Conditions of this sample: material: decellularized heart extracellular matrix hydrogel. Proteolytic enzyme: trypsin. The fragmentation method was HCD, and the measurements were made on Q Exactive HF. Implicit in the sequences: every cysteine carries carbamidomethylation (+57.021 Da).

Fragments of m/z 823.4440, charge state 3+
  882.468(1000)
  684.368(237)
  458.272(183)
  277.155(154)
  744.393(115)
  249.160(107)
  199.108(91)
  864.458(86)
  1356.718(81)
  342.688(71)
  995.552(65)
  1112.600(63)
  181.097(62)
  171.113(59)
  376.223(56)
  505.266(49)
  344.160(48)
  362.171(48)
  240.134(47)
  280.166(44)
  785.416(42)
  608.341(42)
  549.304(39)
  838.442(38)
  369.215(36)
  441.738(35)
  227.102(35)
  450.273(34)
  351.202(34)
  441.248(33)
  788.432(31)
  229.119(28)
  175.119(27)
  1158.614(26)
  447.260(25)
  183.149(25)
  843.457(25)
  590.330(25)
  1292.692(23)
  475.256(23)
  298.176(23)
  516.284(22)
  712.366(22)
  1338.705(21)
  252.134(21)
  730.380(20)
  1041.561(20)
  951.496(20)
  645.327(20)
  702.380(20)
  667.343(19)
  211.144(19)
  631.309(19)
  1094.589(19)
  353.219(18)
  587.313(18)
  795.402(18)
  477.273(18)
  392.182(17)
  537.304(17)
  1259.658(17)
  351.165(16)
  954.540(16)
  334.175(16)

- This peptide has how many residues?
  It has 23 residues.

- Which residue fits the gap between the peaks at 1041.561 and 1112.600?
  Subtraction gives 71.039, which matches the residue mass of alanine (A) (71.037).

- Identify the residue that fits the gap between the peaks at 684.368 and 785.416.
  The gap comes to 101.048. The residue that fits is threonine (T), residue mass 101.048.

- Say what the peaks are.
  175.119  y1
458.272  y4
587.313  y5
684.368  y6
342.688  y6²⁺
785.416  y7
882.468  y8
441.738  y8²⁺
995.552  y9
1158.614  y10
1259.658  y11
1356.718  y12
277.155  b2
376.223  b3
505.266  b4
744.393  b7
1041.561  b10
1112.600  b11
441.248  y4-NH3
667.343  y6-NH3
334.175  y6-NH3²⁺
864.458  y8-H2O
1338.705  y12-H2O
1094.589  b11-H2O
1292.692  b13-H2O
249.160  a2
477.273  a4
171.113  int(PT-CO)
181.097  int(PT-H2O)
183.149  int(PL-CO)
199.108  int(PT)
211.144  int(PL)
227.102  int(EP)
229.119  int(VE)
240.134  int(PAA)
280.166  int(PLS-H2O)
298.176  int(PLS)
344.160  int(PTY-H2O)
353.219  int(AAPL)
362.171  int(PTY)
369.215  int(APLS)
392.182  int(YVE)
450.273  int(PAAPL)
475.256  int(PTYI)
537.304  int(PAAPLS)

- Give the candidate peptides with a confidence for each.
  * LYVEPAAPLSAPTYIPTPEPVSR - high